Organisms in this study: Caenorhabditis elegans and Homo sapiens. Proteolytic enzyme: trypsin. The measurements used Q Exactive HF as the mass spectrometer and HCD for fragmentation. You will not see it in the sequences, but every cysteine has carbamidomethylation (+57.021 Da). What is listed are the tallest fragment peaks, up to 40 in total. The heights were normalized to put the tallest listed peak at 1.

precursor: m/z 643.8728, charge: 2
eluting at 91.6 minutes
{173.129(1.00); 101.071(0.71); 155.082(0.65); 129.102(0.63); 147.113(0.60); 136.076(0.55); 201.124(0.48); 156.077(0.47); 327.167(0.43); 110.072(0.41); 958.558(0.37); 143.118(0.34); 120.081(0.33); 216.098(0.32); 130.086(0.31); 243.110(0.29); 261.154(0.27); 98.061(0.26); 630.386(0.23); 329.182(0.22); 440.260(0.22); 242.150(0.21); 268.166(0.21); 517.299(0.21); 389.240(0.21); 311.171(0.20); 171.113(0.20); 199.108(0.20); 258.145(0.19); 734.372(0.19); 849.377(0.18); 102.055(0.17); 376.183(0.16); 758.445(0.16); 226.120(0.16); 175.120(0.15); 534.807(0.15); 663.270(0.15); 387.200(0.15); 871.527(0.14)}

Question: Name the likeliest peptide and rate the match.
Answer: LSQSLQIQLEK [0.99]

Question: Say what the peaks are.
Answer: 101.07 is imm. Q | 102.06 is imm. E | 129.10 is y1-H2O | 130.09 is y1-NH3 | 147.11 is y1 | 173.13 is a2 | 201.12 is b2 | 258.15 is y2-H2O | 311.17 is b3-H2O | 329.18 is b3 | 389.24 is y3 | 517.30 is y4 | 534.81 is y9-H2O++ | 630.39 is y5 | 758.45 is y6 | 871.53 is y7 | 958.56 is y8

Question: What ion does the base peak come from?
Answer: m/z 173.129, ion a2, the first 2 residues (LS), charge 1+, minus CO.

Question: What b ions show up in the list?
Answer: b2 and b3.